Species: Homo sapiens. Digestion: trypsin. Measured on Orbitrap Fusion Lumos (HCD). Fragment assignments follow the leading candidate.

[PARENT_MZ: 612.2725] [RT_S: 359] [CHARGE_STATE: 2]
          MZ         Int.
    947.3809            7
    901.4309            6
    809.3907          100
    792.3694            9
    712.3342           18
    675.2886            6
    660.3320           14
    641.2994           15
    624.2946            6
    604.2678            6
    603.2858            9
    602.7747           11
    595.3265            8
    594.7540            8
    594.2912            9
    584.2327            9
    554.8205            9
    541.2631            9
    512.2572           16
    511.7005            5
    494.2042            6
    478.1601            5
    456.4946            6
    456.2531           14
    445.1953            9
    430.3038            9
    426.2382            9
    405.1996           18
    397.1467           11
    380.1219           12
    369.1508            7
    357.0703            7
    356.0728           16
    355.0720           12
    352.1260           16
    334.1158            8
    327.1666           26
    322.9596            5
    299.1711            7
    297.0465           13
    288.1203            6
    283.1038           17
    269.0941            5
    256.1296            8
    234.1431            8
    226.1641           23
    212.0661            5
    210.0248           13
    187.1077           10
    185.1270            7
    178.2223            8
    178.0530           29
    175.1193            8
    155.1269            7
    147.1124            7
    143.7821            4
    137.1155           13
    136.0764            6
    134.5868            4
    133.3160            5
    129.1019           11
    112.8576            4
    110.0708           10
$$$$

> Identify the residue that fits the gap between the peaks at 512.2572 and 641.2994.
The peaks are 129.0422 apart, matching glutamate (E) with residue mass 129.0426.

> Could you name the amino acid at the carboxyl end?
The residue is lysine (K).

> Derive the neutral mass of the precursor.
The calculation (m/z − 1.00728) × 2 returns 1222.530 Da.

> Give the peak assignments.
155.1269 y(1) +K(+8)
226.1641 y(2) +A
512.2572 y(5) +NGD
641.2994 y(6) +E
712.3342 y(7) +A
809.3907 y(8) +P
405.1996 y(8)²⁺
137.1155 y(1)-H2O
792.3694 y(8)-NH3
283.1038 b(3)-H2O
397.1467 b(4)-H2O
494.2042 b(5)-H2O
584.2327 int(PAENGD)

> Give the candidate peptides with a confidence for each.
#1 EGNNPAENGDAK(+8) | confident, 99%

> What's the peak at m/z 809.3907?
m/z 809.3907 is due to y(8), that is, the last 8 residues (PAENGDAK), charge 1+.

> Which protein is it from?
Non-histone chromosomal protein HMG-17 (HMGN2, P05204), residues 65 to 76.